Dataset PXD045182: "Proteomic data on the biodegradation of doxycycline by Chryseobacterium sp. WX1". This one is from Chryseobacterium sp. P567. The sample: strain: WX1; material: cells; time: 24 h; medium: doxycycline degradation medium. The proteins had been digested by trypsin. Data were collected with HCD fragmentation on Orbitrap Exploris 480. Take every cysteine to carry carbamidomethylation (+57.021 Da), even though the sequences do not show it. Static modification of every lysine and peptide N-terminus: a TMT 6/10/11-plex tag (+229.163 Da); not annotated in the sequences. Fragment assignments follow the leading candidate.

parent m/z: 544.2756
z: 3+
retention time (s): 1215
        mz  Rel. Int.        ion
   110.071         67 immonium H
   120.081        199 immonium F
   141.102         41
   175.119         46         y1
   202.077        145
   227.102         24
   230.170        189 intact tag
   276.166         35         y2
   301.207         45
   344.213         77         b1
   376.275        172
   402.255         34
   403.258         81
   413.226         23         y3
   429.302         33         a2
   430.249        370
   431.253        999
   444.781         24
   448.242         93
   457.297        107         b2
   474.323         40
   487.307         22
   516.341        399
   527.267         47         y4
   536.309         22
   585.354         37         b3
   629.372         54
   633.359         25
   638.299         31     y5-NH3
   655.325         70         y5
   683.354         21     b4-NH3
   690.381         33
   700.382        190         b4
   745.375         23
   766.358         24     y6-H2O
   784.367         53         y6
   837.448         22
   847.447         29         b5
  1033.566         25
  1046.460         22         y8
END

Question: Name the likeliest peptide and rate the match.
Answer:
#1 NIQDFEQNHTR	confident, 99%

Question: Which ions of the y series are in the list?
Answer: y1, y2, y3, y4, y5, y6 and y8.

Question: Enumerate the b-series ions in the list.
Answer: b1, b2, b3, b4 and b5.

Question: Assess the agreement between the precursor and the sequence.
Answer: The error is -0.8 ppm relative to the theoretical m/z of 544.2760.